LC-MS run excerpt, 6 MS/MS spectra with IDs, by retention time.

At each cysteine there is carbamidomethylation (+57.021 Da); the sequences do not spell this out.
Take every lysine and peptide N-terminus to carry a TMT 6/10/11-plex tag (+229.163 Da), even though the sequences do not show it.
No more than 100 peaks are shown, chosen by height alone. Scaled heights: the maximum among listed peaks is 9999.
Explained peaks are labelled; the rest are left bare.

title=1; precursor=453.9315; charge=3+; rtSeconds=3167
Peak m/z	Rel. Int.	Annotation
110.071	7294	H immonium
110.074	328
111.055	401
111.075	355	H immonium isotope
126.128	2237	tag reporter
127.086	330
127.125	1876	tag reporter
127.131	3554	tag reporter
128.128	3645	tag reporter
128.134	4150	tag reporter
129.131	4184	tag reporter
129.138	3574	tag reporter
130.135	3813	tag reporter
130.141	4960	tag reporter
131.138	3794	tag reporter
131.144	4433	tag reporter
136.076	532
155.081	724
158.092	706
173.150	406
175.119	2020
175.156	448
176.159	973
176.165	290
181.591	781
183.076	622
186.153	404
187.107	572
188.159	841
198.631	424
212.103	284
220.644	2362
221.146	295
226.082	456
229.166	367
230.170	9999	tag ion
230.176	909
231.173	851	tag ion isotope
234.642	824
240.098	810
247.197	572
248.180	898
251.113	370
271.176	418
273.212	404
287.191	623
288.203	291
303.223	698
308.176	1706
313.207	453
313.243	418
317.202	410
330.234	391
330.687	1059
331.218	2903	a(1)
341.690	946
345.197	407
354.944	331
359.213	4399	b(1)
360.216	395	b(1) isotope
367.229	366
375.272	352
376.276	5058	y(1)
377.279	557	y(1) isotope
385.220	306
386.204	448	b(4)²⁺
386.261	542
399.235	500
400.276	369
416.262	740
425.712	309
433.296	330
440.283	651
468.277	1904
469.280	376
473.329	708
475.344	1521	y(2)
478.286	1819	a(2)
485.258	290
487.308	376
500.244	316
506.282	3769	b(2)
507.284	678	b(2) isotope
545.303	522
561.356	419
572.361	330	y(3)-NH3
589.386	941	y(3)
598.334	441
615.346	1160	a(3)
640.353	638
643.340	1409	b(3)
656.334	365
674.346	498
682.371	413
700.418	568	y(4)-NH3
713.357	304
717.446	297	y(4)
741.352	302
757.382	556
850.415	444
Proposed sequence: EFHQNVK
Probability correct: 0.99
Modified residues: only the fixed ones | Theoretical neutral mass: 1358.7712 Da | Matched intensity: 68% | Neutral mass: 1358.773 Da | Order not shown by the fragments: none

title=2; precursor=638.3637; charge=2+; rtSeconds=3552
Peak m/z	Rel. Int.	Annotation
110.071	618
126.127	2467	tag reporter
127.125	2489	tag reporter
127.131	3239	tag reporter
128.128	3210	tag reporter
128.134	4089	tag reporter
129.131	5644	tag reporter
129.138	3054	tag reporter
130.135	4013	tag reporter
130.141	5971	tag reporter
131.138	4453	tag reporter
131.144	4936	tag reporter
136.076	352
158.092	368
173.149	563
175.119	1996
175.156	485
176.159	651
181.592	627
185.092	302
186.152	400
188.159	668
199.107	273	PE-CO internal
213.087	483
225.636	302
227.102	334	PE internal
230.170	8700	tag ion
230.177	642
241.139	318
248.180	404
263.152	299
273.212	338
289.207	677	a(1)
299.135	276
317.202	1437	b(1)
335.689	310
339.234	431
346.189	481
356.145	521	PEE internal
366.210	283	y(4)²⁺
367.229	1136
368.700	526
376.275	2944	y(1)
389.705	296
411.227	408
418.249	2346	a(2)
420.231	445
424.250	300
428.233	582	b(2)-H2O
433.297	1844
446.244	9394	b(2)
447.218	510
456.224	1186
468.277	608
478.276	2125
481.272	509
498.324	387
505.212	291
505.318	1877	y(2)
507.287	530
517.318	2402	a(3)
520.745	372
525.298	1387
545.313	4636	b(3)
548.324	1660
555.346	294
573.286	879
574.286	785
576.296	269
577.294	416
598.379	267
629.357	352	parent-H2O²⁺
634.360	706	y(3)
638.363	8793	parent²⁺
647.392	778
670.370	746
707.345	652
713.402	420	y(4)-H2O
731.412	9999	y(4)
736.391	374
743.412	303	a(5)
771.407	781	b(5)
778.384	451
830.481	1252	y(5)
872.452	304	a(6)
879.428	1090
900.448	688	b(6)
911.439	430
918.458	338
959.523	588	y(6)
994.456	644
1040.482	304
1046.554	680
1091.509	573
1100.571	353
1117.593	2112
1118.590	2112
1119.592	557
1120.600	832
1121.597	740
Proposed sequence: SEVPEEK
Probability correct: 0.99
Modified residues: only the fixed ones | Theoretical neutral mass: 1274.7124 Da | Matched intensity: 71% | Neutral mass: 1274.713 Da | Order not shown by the fragments: none
Apparently also in the isolation window: HTGPNSPDTANDGFVR, charge 3, m/z 638.65; its peaks: y(1) at 175.12, b(2) at 468.28, y(4) at 478.28, b(3) at 525.30, y(6) at 707.35, b(5) at 736.39, y(7) at 778.38, y(8) at 879.43, y(9) at 994.46, y(10) at 1091.51

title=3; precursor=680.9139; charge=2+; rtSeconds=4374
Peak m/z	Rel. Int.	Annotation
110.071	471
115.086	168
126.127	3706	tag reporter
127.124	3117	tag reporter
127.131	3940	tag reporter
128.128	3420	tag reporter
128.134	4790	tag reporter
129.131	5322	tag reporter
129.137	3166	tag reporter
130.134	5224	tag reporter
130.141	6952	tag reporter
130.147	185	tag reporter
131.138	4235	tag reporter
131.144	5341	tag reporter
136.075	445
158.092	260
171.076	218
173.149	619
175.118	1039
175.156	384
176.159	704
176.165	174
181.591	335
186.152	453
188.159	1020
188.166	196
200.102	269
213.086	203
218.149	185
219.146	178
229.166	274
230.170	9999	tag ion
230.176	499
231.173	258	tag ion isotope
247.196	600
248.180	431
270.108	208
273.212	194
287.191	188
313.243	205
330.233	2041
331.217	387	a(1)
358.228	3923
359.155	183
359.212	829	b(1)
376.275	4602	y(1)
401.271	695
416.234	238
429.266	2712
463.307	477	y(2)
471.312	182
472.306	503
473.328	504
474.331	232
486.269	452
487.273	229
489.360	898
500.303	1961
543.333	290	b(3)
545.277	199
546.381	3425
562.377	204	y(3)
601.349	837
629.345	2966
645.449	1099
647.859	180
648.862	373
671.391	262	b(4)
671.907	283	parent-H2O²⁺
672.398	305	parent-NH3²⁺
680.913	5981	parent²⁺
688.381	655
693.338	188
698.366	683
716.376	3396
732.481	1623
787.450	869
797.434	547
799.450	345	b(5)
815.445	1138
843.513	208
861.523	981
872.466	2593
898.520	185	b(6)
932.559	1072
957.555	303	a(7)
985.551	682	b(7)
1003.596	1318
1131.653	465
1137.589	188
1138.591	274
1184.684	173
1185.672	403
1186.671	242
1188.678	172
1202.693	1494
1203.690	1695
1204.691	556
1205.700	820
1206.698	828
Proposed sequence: ELAQQVSK
Probability correct: 0.90
Modified residues: only the fixed ones | Theoretical neutral mass: 1359.8128 Da | Matched intensity: 57% | Neutral mass: 1359.813 Da | Order not shown by the fragments: L2-A3

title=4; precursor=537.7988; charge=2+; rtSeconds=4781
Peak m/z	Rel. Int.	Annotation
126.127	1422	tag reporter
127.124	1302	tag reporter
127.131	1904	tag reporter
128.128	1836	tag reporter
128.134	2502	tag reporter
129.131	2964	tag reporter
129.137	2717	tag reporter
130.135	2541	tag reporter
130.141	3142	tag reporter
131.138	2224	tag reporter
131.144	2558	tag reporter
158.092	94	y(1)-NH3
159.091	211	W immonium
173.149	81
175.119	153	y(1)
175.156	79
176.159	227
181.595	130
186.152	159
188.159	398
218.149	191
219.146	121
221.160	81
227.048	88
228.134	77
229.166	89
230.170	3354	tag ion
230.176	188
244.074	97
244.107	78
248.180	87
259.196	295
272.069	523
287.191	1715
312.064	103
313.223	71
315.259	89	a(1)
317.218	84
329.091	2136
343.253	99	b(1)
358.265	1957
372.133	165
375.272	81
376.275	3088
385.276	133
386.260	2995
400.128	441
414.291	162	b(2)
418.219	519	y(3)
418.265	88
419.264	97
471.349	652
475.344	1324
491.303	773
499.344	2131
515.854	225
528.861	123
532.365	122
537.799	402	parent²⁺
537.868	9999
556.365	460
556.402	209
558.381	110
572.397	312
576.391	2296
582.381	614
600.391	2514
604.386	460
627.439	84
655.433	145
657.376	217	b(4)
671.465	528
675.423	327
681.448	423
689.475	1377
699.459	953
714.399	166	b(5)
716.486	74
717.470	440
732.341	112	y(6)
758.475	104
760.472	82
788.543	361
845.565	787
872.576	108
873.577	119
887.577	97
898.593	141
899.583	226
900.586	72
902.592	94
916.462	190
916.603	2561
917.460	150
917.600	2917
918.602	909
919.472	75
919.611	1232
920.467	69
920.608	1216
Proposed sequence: LAQDGWR
Probability correct: 0.90
Modified residues: only the fixed ones | Theoretical neutral mass: 1073.5821 Da | Matched intensity: 36% | Neutral mass: 1073.583 Da | Order not shown by the fragments: Q3-D4

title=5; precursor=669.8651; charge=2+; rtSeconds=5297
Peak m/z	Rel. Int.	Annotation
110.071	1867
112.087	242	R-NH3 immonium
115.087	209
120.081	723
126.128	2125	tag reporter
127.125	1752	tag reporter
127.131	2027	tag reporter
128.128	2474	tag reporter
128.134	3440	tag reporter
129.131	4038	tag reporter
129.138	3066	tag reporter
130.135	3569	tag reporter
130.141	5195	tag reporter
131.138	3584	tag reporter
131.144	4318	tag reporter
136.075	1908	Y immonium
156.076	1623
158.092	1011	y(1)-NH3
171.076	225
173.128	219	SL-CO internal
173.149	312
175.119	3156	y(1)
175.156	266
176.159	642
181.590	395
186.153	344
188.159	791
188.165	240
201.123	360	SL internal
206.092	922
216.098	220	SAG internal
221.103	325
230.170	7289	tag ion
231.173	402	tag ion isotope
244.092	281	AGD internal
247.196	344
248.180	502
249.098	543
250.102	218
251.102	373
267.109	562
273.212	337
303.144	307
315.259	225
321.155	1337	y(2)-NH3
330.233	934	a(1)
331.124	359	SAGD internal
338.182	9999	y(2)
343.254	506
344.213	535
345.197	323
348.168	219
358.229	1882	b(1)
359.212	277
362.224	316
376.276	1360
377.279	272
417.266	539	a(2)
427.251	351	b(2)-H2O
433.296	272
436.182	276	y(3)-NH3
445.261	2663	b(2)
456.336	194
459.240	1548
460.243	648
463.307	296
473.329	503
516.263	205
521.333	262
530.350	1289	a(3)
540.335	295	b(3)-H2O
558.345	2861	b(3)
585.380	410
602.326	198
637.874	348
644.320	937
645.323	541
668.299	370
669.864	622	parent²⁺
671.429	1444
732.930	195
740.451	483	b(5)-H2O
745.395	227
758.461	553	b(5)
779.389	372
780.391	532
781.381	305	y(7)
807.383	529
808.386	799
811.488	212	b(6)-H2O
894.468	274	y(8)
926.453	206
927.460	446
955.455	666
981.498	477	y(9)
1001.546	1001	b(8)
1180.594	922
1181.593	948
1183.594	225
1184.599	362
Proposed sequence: QSLISAGDYR
Probability correct: 0.99
Modified residues: only the fixed ones | Theoretical neutral mass: 1337.7142 Da | Matched intensity: 72% | Neutral mass: 1337.716 Da | Order not shown by the fragments: I4-S5, A6-D8

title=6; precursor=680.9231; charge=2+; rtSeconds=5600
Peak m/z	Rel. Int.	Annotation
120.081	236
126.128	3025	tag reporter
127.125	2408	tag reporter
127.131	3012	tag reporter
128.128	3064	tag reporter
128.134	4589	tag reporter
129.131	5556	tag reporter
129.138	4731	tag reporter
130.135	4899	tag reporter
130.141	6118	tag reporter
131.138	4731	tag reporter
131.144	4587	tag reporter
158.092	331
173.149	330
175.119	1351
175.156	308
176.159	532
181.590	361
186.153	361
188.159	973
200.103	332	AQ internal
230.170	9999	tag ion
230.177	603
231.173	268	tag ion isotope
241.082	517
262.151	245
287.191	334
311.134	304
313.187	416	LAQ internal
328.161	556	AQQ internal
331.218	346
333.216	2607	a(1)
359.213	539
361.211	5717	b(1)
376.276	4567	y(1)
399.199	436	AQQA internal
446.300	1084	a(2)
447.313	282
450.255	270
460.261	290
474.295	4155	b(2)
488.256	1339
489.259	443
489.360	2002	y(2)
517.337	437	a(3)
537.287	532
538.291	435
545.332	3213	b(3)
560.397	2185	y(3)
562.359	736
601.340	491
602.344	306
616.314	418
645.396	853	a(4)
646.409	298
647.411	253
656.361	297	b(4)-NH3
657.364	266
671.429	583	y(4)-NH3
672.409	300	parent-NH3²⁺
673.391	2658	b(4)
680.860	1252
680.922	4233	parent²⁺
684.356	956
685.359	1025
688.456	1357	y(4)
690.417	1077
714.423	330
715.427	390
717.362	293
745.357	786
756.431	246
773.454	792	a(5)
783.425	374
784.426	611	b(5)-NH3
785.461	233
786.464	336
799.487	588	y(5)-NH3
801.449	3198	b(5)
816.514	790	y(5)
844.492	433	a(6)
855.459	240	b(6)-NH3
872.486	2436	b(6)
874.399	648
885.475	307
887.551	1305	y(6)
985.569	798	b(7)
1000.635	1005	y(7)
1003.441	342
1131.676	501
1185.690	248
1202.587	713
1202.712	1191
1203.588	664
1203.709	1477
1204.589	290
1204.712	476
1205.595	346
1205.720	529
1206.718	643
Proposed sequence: MLAQQAIK
Probability correct: 0.99
Modified residues: only the fixed ones | Theoretical neutral mass: 1359.8314 Da | Matched intensity: 78% | Neutral mass: 1359.832 Da | Order not shown by the fragments: none
Apparently also in the isolation window: EEILAQAK, charge 2, m/z 680.42; its peaks: y(2) at 447.31, b(2) at 488.26, b(3) at 601.34, y(4) at 646.41, b(4) at 714.42, b(5) at 785.46

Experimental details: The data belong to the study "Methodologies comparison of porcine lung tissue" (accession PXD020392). Organism(s): Sus scrofa domesticus. The study compares lung proteomes of control pigs and pigs that breathed hydrogen sulfide, using this as a test case for MS2, SPS-MS3 and real-time-search MS3 acquisition of TMT-labelled peptides. All conditions are pooled in one TMT 11-plex, so each run holds a mix of control and H2S samples and differs only in acquisition method. Recorded for this sample: material: lung tissue; tmt mix: control and hydrogen sulfide inhalation lung samples; fraction: fraction 4. Proteins were digested with trypsin. Run on Orbitrap Fusion Lumos, fragmented with HCD.